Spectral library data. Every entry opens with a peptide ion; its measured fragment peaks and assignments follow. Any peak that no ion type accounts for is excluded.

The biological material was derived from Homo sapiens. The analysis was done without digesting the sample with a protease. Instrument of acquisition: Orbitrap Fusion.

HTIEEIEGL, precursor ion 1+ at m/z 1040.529
187.145 4 internal TI-CO
215.139 11 internal TI
239.114 91 b(2)
243.135 8 internal IE
259.092 6 internal EE
300.158 4 y(3)-H2O
344.182 5 internal TIE
352.198 20 b(3)
372.177 13 internal IEE
453.246 9 a(4)
463.231 20 b(4)-H2O
473.224 16 internal TIEE
481.240 42 b(4)
582.290 27 a(5)
592.274 48 b(5)-H2O
610.284 100 b(5)
695.375 19 a(6)
705.358 28 b(6)-H2O
723.365 33 b(6)
824.410 6 a(7)
834.400 7 b(7)-H2O
852.408 28 b(7)
1022.519 11 precursor-H2O
Conf.: 0.99

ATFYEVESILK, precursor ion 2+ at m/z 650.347
120.081 100 F immonium
129.102 17 y(1)-H2O
136.076 27 Y immonium
145.097 7 a(2)
147.113 5 y(1)
155.082 5 b(2)-H2O
173.092 10 b(2)
260.197 16 y(2)
293.114 11 internal YE
302.151 19 b(3)-H2O
358.158 5 internal EVE
460.314 28 y(4)
589.359 19 y(5)
688.425 51 y(6)
799.454 10 y(7)-H2O
817.466 61 y(7)
980.531 68 y(8)
1127.597 33 y(9)
Conf.: 0.99